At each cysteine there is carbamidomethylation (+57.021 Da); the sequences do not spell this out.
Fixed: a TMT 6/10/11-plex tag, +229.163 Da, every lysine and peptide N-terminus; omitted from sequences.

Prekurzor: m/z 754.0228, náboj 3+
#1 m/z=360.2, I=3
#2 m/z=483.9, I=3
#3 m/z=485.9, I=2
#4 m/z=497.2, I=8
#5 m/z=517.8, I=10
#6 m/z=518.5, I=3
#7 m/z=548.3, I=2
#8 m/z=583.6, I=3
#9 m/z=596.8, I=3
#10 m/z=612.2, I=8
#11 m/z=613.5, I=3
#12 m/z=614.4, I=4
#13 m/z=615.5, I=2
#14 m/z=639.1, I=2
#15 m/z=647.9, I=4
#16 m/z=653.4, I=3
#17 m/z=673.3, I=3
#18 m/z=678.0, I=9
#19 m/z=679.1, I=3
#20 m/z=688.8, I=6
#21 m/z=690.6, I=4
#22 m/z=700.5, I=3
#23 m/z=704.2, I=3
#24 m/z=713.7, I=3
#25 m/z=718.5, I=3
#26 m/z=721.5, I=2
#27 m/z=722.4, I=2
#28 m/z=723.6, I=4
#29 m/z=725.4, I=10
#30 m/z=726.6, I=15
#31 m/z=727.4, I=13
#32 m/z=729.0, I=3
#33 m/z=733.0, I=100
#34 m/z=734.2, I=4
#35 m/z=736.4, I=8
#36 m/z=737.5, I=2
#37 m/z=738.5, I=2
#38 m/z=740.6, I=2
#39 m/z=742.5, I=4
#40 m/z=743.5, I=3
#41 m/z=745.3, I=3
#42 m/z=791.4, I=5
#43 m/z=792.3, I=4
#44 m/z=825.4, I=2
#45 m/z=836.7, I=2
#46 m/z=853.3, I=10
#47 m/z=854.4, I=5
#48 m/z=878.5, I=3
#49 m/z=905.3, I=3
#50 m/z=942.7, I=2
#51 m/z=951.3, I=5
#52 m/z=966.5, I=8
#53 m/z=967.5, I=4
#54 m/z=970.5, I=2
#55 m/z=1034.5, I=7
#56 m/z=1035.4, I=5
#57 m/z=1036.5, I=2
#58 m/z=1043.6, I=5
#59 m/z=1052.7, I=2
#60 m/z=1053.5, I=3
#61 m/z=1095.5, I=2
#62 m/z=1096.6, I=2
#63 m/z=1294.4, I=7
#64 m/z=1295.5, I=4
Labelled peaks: 360.2 -> y3, 497.2 -> y4, 612.2 -> y5, 725.4 -> y6, 853.3 -> y7, 966.5 -> y8, 483.9 -> y8^2, 1095.5 -> y9, 548.3 -> y9^2, 791.4 -> b5, 905.3 -> b6, 1034.5 -> b7, 517.8 -> b7^2, 1294.4 -> b9, 1043.6 -> b16^2, 726.6 -> y12-H2O^2 or y12-NH3^2, 854.4 -> y7 isotope, 967.5 -> y8 isotope, 1035.4 -> b7 isotope, 1295.5 -> b9 isotope
Likeliest peptide: M(+15.99)EGDLNEMEIQLN(+0.98)HANR, good, 95%
Modified residues: oxidation on M1 and deamidation on N13 | Theoretical neutral mass: 2259.0463 Da | Precursor mass error: +0.1 ppm | Bonds covered: 11 of 16 | Order taken from the database: M1-L5, A15-N16

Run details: Sample origin: Mus musculus. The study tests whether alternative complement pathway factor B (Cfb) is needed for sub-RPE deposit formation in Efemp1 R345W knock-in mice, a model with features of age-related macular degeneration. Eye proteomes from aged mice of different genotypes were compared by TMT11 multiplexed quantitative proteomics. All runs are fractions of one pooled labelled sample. Enzymatic digestion was performed using trypsin. Fragment spectra were generated by CID and measured on Orbitrap Fusion Lumos. Expect fragment mass errors of up to 0.5 m/z.